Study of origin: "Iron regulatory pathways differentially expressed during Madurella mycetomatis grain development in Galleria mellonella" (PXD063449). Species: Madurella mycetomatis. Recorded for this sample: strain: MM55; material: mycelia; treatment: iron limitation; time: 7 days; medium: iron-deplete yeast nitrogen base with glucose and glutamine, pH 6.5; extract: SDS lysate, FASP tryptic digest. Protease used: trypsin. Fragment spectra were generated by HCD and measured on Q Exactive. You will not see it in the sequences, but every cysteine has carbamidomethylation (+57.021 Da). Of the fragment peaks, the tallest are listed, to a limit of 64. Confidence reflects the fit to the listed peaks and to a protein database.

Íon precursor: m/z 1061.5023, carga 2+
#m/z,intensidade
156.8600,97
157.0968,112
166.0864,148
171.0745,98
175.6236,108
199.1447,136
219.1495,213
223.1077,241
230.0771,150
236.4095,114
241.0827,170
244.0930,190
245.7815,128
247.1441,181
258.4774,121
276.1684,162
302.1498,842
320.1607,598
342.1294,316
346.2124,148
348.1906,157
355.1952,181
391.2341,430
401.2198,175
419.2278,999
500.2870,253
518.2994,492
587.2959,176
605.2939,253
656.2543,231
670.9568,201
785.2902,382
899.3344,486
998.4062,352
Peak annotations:
166.0864 → y1
223.1077 → y2
320.1607 → b3
419.2278 → b4
518.2994 → b5
302.1498 → b3-H2O
401.2198 → b4-H2O
500.2870 → b5-H2O
391.2341 → a4
157.0968 → int(VG)
199.1447 → int(VV)
219.1495 → int(FV-CO)
230.0771 → int(DGG)
244.0930 → int(EN)
247.1441 → int(FV)
342.1294 → int(PED)
346.2124 → int(FVV)
348.1906 → int(TFV)
Rank 1: ATFVVVDAPEDGGAEENVVGF
Certainty: 0.90
Monoisotopic mass: 2120.9902 Da
Precursor mass error: -0.1 ppm
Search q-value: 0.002
Source protein: Puromycin N-acetyltransferase (MMYC01_203336, A0A175W9Y8)
Cleavage: one end was not made by the enzyme